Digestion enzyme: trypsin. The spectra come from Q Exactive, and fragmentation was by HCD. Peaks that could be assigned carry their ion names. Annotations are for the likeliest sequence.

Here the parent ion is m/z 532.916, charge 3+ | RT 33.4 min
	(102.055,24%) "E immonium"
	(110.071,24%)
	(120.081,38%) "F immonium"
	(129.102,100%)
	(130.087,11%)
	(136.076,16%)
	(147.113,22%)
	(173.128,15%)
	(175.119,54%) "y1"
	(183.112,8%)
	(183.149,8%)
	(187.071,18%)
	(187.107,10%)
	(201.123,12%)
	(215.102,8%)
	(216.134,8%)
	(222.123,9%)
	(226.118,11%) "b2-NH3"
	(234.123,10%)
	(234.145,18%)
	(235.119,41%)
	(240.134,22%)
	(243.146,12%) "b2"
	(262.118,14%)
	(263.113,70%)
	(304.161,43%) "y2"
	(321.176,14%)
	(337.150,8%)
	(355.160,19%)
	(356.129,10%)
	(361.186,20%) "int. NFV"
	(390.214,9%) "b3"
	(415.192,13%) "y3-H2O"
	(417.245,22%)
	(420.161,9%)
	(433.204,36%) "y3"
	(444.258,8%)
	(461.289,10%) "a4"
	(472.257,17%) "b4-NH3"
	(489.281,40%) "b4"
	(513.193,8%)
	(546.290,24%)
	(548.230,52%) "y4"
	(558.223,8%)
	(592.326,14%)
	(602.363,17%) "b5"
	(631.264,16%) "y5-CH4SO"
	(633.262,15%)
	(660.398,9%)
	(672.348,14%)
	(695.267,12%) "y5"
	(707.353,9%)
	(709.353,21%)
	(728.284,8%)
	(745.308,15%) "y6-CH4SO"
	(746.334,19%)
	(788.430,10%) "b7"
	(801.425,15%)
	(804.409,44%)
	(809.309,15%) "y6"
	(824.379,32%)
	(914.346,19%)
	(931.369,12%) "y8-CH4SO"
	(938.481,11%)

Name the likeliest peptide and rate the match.
KNFVIGENM(ox)DEER, very high

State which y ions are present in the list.
y1, y2, y3, y4, y5 and y6.

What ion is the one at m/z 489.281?
The signal at m/z 489.281 corresponds to b4, namely the first 4 residues (KNFV), charge 1+.

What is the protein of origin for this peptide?
LD23187p (Dmel\CG6686, Q95TU2), residues 537 to 549; the same sequence is also encoded elsewhere (other genes: 1).

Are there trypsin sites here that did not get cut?
Uncut after K1; total 1.